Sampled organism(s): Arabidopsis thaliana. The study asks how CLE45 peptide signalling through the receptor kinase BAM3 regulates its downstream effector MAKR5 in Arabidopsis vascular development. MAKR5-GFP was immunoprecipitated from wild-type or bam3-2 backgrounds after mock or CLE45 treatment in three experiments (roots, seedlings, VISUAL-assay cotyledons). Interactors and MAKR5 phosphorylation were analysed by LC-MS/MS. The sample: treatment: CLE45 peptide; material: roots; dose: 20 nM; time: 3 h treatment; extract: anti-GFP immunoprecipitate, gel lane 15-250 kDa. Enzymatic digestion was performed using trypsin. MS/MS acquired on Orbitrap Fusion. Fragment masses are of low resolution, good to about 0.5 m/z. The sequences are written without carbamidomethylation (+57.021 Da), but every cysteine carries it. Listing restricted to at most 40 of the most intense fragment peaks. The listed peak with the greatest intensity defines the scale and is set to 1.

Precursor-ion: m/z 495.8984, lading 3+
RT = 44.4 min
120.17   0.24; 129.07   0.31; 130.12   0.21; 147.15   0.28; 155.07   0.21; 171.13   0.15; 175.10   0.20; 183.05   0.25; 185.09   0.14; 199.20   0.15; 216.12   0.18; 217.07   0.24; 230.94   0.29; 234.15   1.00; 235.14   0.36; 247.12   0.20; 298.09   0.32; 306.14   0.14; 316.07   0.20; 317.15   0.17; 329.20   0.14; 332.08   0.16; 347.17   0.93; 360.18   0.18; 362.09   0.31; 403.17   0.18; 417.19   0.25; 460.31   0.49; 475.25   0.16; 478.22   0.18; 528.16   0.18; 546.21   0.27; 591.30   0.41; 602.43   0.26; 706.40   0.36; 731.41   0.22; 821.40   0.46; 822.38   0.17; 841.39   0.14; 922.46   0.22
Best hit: EADFTTDDMILSK, probability 0.99
Modified residues: none
Formula: C63H100N14O25S
Matched intensity: 62%
Backbone bonds with an ion: 9 of 12
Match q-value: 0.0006
Neutral mass: 1484.673 Da
Order not fixed by the main ion series: E1-D3, F4-T5
Annotation:
- y2, 234.15
- y3, 347.17
- y4, 460.31
- y7, 821.40
- y5, 591.30
- y6, 706.40
- b3-H2O, 298.09
- y1-H2O, 129.07
- y4++, 230.94
- y1, 147.15
- b5-H2O, 546.21
- b2-H2O, 183.05
- immonium F, 120.17
- y2-NH3, 217.07
- y8, 922.46
- b3, 316.07
- y2-H2O, 216.12
- y7 M+1, 822.38
- y3-H2O, 329.20